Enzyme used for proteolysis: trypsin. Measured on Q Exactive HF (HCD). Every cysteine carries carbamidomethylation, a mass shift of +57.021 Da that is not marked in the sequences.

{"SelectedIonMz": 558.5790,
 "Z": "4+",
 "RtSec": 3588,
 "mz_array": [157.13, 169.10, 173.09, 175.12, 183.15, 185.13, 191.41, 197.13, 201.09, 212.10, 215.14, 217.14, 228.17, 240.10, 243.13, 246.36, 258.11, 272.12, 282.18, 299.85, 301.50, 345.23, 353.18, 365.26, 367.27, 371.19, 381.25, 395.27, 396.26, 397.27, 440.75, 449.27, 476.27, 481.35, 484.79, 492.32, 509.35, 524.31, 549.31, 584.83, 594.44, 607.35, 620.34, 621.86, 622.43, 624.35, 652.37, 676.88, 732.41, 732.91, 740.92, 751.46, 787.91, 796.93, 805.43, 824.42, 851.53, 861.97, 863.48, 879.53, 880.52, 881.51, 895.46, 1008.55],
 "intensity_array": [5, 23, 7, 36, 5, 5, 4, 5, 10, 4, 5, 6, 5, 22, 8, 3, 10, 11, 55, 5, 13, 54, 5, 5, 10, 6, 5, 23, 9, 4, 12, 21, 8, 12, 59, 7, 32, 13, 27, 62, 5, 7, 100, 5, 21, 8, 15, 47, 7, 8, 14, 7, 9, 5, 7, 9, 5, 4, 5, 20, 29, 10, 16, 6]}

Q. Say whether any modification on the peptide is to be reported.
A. No modifications to list.

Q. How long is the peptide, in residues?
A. 21 residues.

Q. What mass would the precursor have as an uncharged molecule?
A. 2230.287 Da, which is the difference m/z − 1.00728 multiplied by 4.

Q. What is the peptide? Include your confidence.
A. KVPALIEQLAAEAPARIDAVR
P(correct): 0.99

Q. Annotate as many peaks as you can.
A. 157.13 (AL-CO internal) | 169.10 (PA internal) | 173.09 (AE-CO internal) | 175.12 (y1) | 185.13 (AL internal) | 197.13 (VP internal) | 201.09 (AE internal) | 215.14 (IE-CO internal) | 228.17 (b2) | 240.10 (EQ-H2O internal) | 243.13 (IE internal) | 258.11 (EQ internal) | 272.12 (AAE internal) | 282.18 (PAL internal) | 299.85 (y8 3+) | 345.23 (y3) | 353.18 (IEQ-H2O internal) | 371.19 (IEQ internal) | 381.25 (VPAL internal) | 395.27 (PALI internal) | 396.26 (b4) | 440.75 (y8-NH3 2+) | 449.27 (y8 2+) | 476.27 (y9-NH3 2+) | 481.35 (a5) | 484.79 (y9 2+) | 492.32 (b5-NH3) | 509.35 (b5) | 524.31 (PALIE internal) | 549.31 (y10 2+) | 584.83 (y11 2+) | 620.34 (y12 2+) | 622.43 (b6) | 624.35 (PARIDA internal) | 652.37 (PALIEQ internal) | 676.88 (y13 2+) | 732.41 (y14-NH3 2+) | 732.91 (y14-NH3 2+ 13C) | 740.92 (y14 2+) | 751.46 (b7) | 796.93 (y15-NH3 2+) | 805.43 (y15 2+) | 861.97 (y16 2+) | 879.53 (b8)

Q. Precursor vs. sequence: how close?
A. The calculated m/z equals 558.5772; accordingly, the error equals +3.2 ppm.

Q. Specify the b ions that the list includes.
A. b2, b4, b5, b6, b7 and b8.

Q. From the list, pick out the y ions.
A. y1, y3, y8, y9, y10, y11, y12, y13, y14, y15 and y16.

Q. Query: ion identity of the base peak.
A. It is y12 2+ at m/z 620.34: the last 12 residues (AAEAPARIDAVR), charge 2+.